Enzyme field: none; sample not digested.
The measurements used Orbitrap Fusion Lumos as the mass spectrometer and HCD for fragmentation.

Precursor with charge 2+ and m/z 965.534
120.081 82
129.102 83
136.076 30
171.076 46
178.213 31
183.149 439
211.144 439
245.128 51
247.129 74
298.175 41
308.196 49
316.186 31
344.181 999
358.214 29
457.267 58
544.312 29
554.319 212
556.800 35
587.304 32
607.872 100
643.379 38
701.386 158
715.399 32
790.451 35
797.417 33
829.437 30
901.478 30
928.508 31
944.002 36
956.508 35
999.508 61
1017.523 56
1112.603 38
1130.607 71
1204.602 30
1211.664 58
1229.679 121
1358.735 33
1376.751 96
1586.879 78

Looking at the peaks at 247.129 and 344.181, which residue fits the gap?
Gap: 97.052 | Match: proline (P) | Residue mass: 97.053

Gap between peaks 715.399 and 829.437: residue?
The gap equals 114.038 and corresponds to asparagine (N), which has a residue mass of 114.043.

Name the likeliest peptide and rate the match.
* TTIAAEKNSTIVFPLPID (0.99)

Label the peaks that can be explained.
y2 at 247.129, y3 at 344.181, y4 at 457.267, y5 at 554.319, y6 at 701.386, b3 at 316.186, b6 at 587.304, b7 at 715.399, b8 at 829.437, b10 at 1017.523, b11 at 1130.607, b12 at 1229.679, b13 at 1376.751, b15 at 1586.879, b3-H2O at 298.175, b10-H2O at 999.508, b11-H2O at 1112.603, b11-H2O 2+ at 556.800, b12-H2O at 1211.664, b13-H2O at 1358.735, PL-CO internal at 183.149, PL internal at 211.144, FP internal at 245.128, PLP internal at 308.196, FPL internal at 358.214, immonium F at 120.081

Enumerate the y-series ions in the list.
y2, y3, y4, y5 and y6.